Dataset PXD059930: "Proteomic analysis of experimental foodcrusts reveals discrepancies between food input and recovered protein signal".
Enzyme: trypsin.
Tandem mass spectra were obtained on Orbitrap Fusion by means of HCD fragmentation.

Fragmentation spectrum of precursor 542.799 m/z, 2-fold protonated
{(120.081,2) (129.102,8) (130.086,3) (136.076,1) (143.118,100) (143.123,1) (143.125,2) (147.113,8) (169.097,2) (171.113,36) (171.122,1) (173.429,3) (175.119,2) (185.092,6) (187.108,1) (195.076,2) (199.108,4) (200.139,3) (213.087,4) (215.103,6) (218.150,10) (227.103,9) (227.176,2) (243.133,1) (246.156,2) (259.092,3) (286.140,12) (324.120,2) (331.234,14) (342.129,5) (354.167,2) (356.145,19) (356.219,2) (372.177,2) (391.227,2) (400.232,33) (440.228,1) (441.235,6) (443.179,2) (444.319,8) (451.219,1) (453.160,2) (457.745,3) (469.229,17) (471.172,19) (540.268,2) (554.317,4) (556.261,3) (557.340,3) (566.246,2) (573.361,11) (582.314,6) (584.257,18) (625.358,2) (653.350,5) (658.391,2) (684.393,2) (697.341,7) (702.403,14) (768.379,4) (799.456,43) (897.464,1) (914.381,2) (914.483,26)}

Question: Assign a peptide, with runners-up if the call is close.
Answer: AVDPEEILAK (99%)

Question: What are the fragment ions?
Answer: 143.12 = a2, 799.46 = y7, 171.11 = b2, 400.23 = y7^2+, 914.48 = y8, 356.15 = internal PEE, 471.17 = internal DPEE, 469.23 = internal PEEI, 331.23 = y3, 702.40 = y6, 286.14 = b3, 573.36 = y5, 218.15 = y2, 227.10 = internal PE, 147.11 = y1, 129.10 = y1-18, 444.32 = y4, 582.31 = internal PEEIL, 215.10 = internal VD, 185.09 = internal DP-28, 653.35 = internal PEEILA, 342.13 = internal DPE, 213.09 = internal DP, 199.11 = internal PE-28, 259.09 = internal EE, 130.09 = y1-17, 457.75 = y8^2+, 200.14 = y2-18, 372.18 = internal EEI, 684.39 = y6-18, 354.17 = internal EEI-18, 391.23 = y7-18^2+, 324.12 = internal DPE-18, 227.18 = internal IL, 356.22 = internal EIL, 897.46 = y8-17, 187.11 = internal VD-28, 243.13 = internal EI

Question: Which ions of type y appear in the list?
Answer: y1, y2, y3, y4, y5, y6, y7 and y8.

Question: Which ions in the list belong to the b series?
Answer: b2 and b3.

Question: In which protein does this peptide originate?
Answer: Methanethiol oxidase (BVRB_3g065360, A0A0J8FG58, Beta vulgaris), residues 143 to 152.